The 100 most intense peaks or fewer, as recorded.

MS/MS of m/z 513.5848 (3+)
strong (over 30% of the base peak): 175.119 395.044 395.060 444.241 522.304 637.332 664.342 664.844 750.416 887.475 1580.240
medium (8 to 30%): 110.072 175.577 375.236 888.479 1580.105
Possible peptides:
1. LDS[Phospho]QKHIDFSLR, confident
Mods: phosphorylation on S3; Elemental formula: C64H104N19O23P; Monoisotopic mass: 1537.7290 Da; Bonds covered: 6 of 11; Protein: Small ribosomal subunit protein uS4 (RPS9, P46781); Position in protein: 151-162; Organism: Homo sapiens
Annotated peaks:
110.07  imm H
175.12  y1
375.24  y3
444.24  y7++
522.30  y4
637.33  y5
664.34  y11-H3PO4++
664.84  y11-H3PO4++ isotope
750.42  y6
887.48  y7
888.48  y7 isotope

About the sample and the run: The sample under study is from Homo sapiens. The study examines how the DNA double strand break inducer etoposide changes phosphorylation of the NF-kB subunit RelA and its binding partners over time in U2OS cells. HA-RelA was immunoprecipitated from cells treated with etoposide for 30, 60 or 120 min or with DMSO vehicle, with three biological replicates each. Phosphopeptides were then quantified label-free. The sample: strain: U2OS; material: cells; genotype: stable HA-RelA expression; treatment: etoposide; dose: 50 µM; time: 60 min; medium: DMEM with 10% FBS; extract: anti-HA RelA immunoprecipitation, TiO2 phosphopeptide enrichment. The proteins were cleaved with trypsin. Spectra were acquired by HCD fragmentation; the instrument was Q Exactive HF.